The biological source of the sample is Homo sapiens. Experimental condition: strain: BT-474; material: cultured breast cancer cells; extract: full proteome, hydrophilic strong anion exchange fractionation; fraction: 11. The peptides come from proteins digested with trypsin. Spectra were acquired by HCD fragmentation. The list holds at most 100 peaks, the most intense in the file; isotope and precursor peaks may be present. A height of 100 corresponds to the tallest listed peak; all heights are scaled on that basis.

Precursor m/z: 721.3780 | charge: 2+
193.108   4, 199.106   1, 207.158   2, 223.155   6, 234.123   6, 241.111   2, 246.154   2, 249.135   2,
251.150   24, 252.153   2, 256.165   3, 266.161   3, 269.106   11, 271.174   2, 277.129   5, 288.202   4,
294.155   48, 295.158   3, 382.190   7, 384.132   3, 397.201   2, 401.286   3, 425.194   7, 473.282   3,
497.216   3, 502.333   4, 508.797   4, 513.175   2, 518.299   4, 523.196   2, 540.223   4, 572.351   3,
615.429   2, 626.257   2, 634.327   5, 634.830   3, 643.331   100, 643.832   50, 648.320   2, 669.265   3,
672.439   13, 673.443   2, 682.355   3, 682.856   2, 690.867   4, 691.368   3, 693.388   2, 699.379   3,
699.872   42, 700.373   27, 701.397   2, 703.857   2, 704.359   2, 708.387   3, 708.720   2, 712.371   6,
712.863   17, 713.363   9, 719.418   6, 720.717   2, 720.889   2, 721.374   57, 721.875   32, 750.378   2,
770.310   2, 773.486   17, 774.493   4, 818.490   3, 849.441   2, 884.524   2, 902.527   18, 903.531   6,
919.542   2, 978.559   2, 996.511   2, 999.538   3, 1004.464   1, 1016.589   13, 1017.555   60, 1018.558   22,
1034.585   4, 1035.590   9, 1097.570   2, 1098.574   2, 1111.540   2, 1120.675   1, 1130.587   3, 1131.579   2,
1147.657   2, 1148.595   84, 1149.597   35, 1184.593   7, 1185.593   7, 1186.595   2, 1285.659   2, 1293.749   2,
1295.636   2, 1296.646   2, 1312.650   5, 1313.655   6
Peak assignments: y2 288.20; y3 401.29; y4 502.33; y6 672.44; y7 773.49; y8 902.53; y9 1017.56; y10 1148.60; y11 1285.66; y11^2 643.33; b2 294.16; b3 425.19; b4 540.22; b5 669.27; b6 770.31; y2-NH3 271.17; y8-H2O 884.52; y9-H2O 999.54; y10-H2O 1130.59; a2 266.16; a3 397.20; precursor-H2O^2 712.37; precursor-NH3^2 712.86; precursor^2 721.37; int HM-CO 241.11; int HM 269.11; int HMD 384.13; int HMDE 513.18; b2+i 295.16; y11^2+i 643.83; y6+i 673.44; precursor-NH3^2+i 713.36; precursor^2+i 721.88; y7+i 774.49; y8+i 903.53; y9+i 1018.56; y10+i 1149.60
Possible identities:
1. [+43.0058]-IHMDETGLTILR (confidence 99%)
Modifications: carbamylation on the N-terminus; Calculated monoisotopic mass: 1440.7395 Da; Precursor mass error: +1.4 ppm; Cleavages seen: 9 of 11